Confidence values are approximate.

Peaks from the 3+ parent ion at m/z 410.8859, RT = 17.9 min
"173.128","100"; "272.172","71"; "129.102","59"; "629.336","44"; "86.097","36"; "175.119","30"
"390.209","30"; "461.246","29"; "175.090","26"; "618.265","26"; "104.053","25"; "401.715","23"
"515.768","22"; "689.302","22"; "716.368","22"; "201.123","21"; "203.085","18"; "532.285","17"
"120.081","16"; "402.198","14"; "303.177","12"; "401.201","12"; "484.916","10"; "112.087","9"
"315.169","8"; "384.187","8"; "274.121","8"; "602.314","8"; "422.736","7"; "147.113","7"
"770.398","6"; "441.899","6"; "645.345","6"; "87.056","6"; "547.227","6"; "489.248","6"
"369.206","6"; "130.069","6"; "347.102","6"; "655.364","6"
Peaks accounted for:
y1 +R 175.119
y3 +GA 303.177
y4 +S 390.209
y5 +A 461.246
y6 +A 532.285
y7 +P 629.336
y7 2+ 315.169
y8 +S 716.368
y9 2+ +K 422.736
y11 2+ +GE 515.768
b2 +SL 201.123
b6 602.314
b8 +PA 770.398
a2 173.128
int PAASG 384.187
int GEKS 402.198
immonium L/I 86.097
immonium R-NH3 112.087
Peptide candidates: {"SLGEKSPAASGAR": "99%"}
Modified residues: none
Formula: C50H87N17O19
Calculated mass: 1229.6364 Da
Precursor error: -0.4 ppm
Share of listed intensity explained: 53%
Bond coverage: 9 of 12
Protein: Surfeit locus protein 6 (SURF6, O75683)
Location: 69-81
Precursor neutral mass: 1229.636 Da
Residues whose order the peaks leave open: S1-L2, G3-E4, G11-A12

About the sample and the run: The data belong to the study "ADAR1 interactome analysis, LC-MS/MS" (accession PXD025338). The sample material stems from Homo sapiens. Sample conditions: strain: HEK-293T; material: cells. The digesting enzyme was trypsin. MS instrument: Q Exactive | fragmentation: HCD.